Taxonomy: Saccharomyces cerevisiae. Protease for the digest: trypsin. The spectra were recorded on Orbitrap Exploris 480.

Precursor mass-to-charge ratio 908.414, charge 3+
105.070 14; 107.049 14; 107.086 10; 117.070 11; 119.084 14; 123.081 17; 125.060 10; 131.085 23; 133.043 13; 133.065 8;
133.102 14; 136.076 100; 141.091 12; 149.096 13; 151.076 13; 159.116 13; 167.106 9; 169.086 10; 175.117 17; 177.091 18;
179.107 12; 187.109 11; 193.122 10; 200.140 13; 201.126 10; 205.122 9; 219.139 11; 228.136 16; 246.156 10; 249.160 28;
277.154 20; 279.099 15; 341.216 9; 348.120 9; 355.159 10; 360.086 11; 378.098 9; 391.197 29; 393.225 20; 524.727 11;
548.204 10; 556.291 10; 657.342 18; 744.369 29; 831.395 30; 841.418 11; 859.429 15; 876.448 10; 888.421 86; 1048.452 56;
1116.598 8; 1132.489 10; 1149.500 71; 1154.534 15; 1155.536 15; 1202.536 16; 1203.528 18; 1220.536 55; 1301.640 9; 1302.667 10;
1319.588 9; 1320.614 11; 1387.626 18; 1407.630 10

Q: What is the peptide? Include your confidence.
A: {"YLNLGESVYDYSVATC(cam)GSSTYFAR": 0.99}

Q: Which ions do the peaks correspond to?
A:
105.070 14 [?]; 107.049 14 [?]; 107.086 10 [?]; 117.070 11 [?]; 119.084 14 [?]; 123.081 17 [?]; 125.060 10 [?]; 131.085 23 [?]; 133.043 13 [imm(C(cam))]; 133.065 8 [?];
133.102 14 [?]; 136.076 100 [imm(Y)]; 141.091 12 [?]; 149.096 13 [?]; 151.076 13 [?]; 159.116 13 [?]; 167.106 9 [?]; 169.086 10 [?]; 175.117 17 [y1+]; 177.091 18 [?];
179.107 12 [?]; 187.109 11 [internal-SV]; 193.122 10 [?]; 200.140 13 [internal-LN-CO]; 201.126 10 [?]; 205.122 9 [?]; 219.139 11 [?]; 228.136 16 [internal-LN]; 246.156 10 [y2+]; 249.160 28 [a2+];
277.154 20 [b2+]; 279.099 15 [internal-YD]; 341.216 9 [internal-LNL]; 348.120 9 [?]; 355.159 10 [?]; 360.086 11 [?]; 378.098 9 [?]; 391.197 29 [b3+]; 393.225 20 [y3+]; 524.727 11 [y9++];
548.204 10 [?]; 556.291 10 [y4+]; 657.342 18 [y5+]; 744.369 29 [y6+]; 831.395 30 [y7+]; 841.418 11 [?]; 859.429 15 [b8-NH3+]; 876.448 10 [b8+]; 888.421 86 [y8+]; 1048.452 56 [y9+];
1116.598 8 [?]; 1132.489 10 [?]; 1149.500 71 [y10+]; 1154.534 15 [b10+]; 1155.536 15 [b10+ 13C]; 1202.536 16 [y11-H2O+]; 1203.528 18 [?]; 1220.536 55 [y11+]; 1301.640 9 [?]; 1302.667 10 [?];
1319.588 9 [y12+]; 1320.614 11 [?]; 1387.626 18 [?]; 1407.630 10 [?]